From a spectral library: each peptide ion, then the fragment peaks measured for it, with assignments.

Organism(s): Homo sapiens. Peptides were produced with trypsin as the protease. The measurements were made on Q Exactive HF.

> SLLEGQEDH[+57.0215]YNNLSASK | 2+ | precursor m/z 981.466
[110.072]=17 immonium H
[126.055]=11
[129.103]=45 y_1-H2O
[130.086]=20 y_1-NH3
[138.055]=63
[147.113]=44 y_1
[159.077]=7 int. SA
[168.066]=24
[173.112]=7
[173.129]=86 a_2
[175.119]=23
[186.075]=9
[201.124]=100 b_2
[204.086]=22
[215.139]=11 int. LE-CO
[216.135]=21 y_2-H2O
[234.146]=88 y_2
[242.150]=13
[243.134]=19 int. LE
[269.186]=7
[274.092]=19
[288.204]=8
[300.155]=7 int. LEG
[305.183]=45 y_3
[314.208]=36 b_3
[366.140]=13
[374.202]=7 y_4-H2O
[392.215]=65 y_4
[409.222]=10
[443.253]=8 b_4
[505.298]=17 y_5
[619.339]=10 y_6
[629.260]=9
[664.276]=6
[720.318]=7 b_12-H2O++
[729.321]=16 b_12++
[738.356]=10
[760.347]=59 y_13++
[765.351]=13
[786.370]=6
[802.356]=7
[815.867]=12 y_14-H2O++
[816.344]=9 y_14-NH3++
[820.867]=10 b_14-NH3++
[824.868]=34 y_14++
[881.406]=51 y_15++
[918.458]=7
[937.951]=12 y_16++
[938.437]=9
[949.449]=9
[954.937]=7
[963.446]=17
[971.946]=23
[972.436]=73
[1015.393]=12
[1026.462]=6
[1027.421]=7
[1036.123]=9
[1066.486]=9 b_9
[1090.524]=9 y_9
[1128.471]=11
[1157.495]=7
[1188.535]=7 y_10-NH3
[1205.562]=20 y_10
[1211.526]=9 b_10-H2O
[1229.530]=9 b_10
[1257.514]=17
[1269.544]=6
[1286.549]=8
[1316.564]=11
[1325.613]=10
[1326.560]=9 b_11-NH3
[1334.620]=24 y_11
[1335.602]=15
[1337.597]=8
[1343.581]=20 b_11
[1344.565]=17
[1370.578]=8
[1429.624]=9
[1445.646]=8 y_12-NH3
[1457.627]=34 b_12
[1462.657]=10 y_12
[1484.647]=7
[1501.676]=6 y_13-H2O
[1502.652]=13 y_13-NH3
[1519.686]=49 y_13
[1542.731]=23 a_13
[1552.652]=7
[1553.695]=9 b_13-NH3
[1570.718]=34 b_13
[1630.705]=11 y_14-H2O
[1639.727]=15 b_14-H2O
[1648.752]=29 y_14
[1657.771]=23 b_14
[1658.751]=13
[1711.737]=9 b_15-NH3
[1728.807]=23 b_15
[1729.784]=10
[1761.805]=13 y_15
[1816.822]=8
How sure: 90%

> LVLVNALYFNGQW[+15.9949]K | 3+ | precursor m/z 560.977
[110.072]=13
[113.060]=21
[119.050]=5
[120.081]=91 immonium F
[120.091]=7
[129.067]=6
[129.102]=30 y_1-H2O
[130.067]=5
[130.087]=10 y_1-NH3
[133.087]=9
[136.076]=100 immonium Y
[142.123]=15
[147.113]=22 y_1
[152.107]=9
[157.134]=9
[158.094]=12
[159.078]=7
[159.093]=9 immonium W
[169.134]=14
[173.129]=6
[175.087]=9
[175.119]=40
[183.149]=6
[185.130]=5
[185.165]=69 a_2
[186.087]=9
[187.110]=6
[187.144]=38
[197.129]=19
[199.181]=15
[201.124]=17
[213.161]=38 b_2
[214.120]=7
[215.139]=24
[217.082]=9
[227.177]=8
[233.169]=5
[245.077]=7
[253.672]=10
[258.146]=5
[262.119]=8
[271.177]=5
[283.143]=8
[284.199]=10
[285.158]=9 int. VNA
[288.202]=7
[296.198]=12
[297.159]=5
[299.174]=20 int. NAL
[312.155]=7
[313.165]=12
[314.150]=7
[326.245]=10 b_3
[327.205]=12 int. LVN
[331.177]=34 y_2-H2O
[346.126]=5
[349.189]=13 y_2
[353.220]=5
[398.239]=20 int. LVNA
[409.287]=8
[412.257]=6
[427.192]=5
[459.222]=5
[460.223]=6 y_3-NH3
[466.305]=5
[494.301]=11
[497.313]=6
[499.234]=8
[510.276]=5
[511.327]=14
[515.267]=7
[524.888]=5
[526.875]=5
[534.268]=21 y_4
[542.910]=8
[543.276]=5
[544.298]=6
[549.315]=20
[575.324]=6
[593.372]=6 b_6-NH3
[610.394]=16 b_6
[631.291]=11 y_5-NH3
[646.349]=6
[648.310]=30 y_5
[662.404]=26
[723.382]=9
[778.350]=5 y_6-NH3
[791.447]=27
[793.415]=10
[795.379]=33 y_6
[796.394]=12
[893.495]=16
[894.501]=22
[906.472]=79
[941.424]=5 y_7-NH3
[958.451]=29 y_7
[990.499]=8
[1007.522]=42
[1017.503]=7
[1071.530]=7 y_8
How sure: 90%

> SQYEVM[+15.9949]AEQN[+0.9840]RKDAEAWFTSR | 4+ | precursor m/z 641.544
[110.072]=31
[120.081]=77 immonium F
[129.103]=43
[130.066]=10
[130.087]=13
[136.076]=100 immonium Y
[147.113]=26
[157.134]=11
[159.093]=17 immonium W
[164.035]=10
[166.087]=17
[171.114]=11
[173.129]=15
[175.120]=44 y_1
[181.061]=36
[185.094]=10
[185.165]=49
[187.145]=19
[199.073]=13 b_2-NH3
[201.124]=19
[213.161]=20
[215.139]=17
[216.099]=93 b_2
[219.150]=10
[247.111]=15
[251.104]=24
[265.119]=38
[293.114]=48
[358.147]=10
[363.199]=20 y_3
[408.728]=11
[409.231]=12
[444.250]=18
[444.750]=18
[510.269]=40 y_4
[531.336]=15
[532.338]=16
[549.318]=28
[549.818]=39
[591.311]=23
[614.308]=10
[619.306]=19
[633.358]=16
[639.362]=11
[639.860]=25
[646.356]=15
[647.363]=16
[648.365]=21
[668.268]=10
[683.848]=25 y_11++
[685.995]=14 y_17+++
[696.351]=25 y_5
[701.361]=11
[702.340]=17
[718.359]=12
[719.371]=38
[732.863]=11
[741.361]=37 y_12++
[757.396]=11
[758.395]=13
[759.395]=13
[767.388]=21 y_6
[774.412]=24
[775.415]=40
[783.358]=14 y_19+++
[796.886]=11 y_13-NH3++
[798.407]=10
[803.421]=12
[805.392]=36 y_13++
[815.443]=14
[817.447]=37
[820.430]=11
[821.447]=10
[832.463]=10
[855.449]=10
[855.925]=20
[856.438]=19
[856.966]=15
[861.408]=15 y_14-NH3++
[865.462]=9
[869.913]=31 y_14++
[887.482]=12
[888.509]=17
[895.445]=11
[896.437]=21 y_7
[896.925]=19 y_15-NH3++
[905.435]=66 y_15++
[934.510]=14
[938.450]=11
[946.947]=36 y_16-CH4SO++
[947.939]=15
[967.461]=15 y_8
[978.949]=27 y_16++
[979.457]=36 y_16++ isotope
[996.483]=26 y_17-CH4SO++
[997.463]=15
[1028.490]=19 y_17++
[1029.510]=10
[1082.499]=11 y_9
[1098.627]=14
How sure: 98%